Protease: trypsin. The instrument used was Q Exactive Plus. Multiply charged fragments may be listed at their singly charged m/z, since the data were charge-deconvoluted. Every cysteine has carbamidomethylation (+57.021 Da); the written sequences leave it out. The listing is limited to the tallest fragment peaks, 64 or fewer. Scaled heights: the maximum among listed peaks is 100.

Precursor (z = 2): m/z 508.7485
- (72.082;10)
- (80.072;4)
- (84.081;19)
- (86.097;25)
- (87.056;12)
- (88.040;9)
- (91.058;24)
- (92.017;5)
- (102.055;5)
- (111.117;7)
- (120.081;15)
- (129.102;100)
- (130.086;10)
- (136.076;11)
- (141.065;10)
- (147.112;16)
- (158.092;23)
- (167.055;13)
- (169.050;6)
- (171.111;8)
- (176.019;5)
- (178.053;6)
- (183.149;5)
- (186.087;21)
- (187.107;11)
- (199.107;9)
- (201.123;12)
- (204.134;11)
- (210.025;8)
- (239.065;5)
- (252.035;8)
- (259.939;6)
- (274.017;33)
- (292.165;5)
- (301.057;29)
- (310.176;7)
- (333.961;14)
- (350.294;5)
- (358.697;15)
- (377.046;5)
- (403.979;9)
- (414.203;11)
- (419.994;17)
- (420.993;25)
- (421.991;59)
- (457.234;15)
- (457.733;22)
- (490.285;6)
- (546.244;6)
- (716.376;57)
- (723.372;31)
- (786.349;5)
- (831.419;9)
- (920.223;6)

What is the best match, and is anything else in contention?
NADPETLEK
Match probability: 98%
Other possibilities: n/a

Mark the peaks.
84.081: immonium K-NH3, 86.097: immonium L/I, 87.056: a1, 88.040: immonium D, 102.055: immonium E, 129.102: y1-H2O, 130.086: y1-NH3, 147.112: y1, 158.092: a2, 186.087: b2, 358.697: y6(2+), 490.285: y4, 716.376: y6, 831.419: y7

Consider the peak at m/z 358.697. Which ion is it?
The ion observed at m/z 358.697 is y6(2+). It represents the last 6 residues (PETLEK), charge 2+.

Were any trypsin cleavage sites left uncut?
None.

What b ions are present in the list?
b2.

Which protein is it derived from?
Uncharacterized protein (SAMN05444388_10166, A0A1M5FRF6), residues 80 to 88.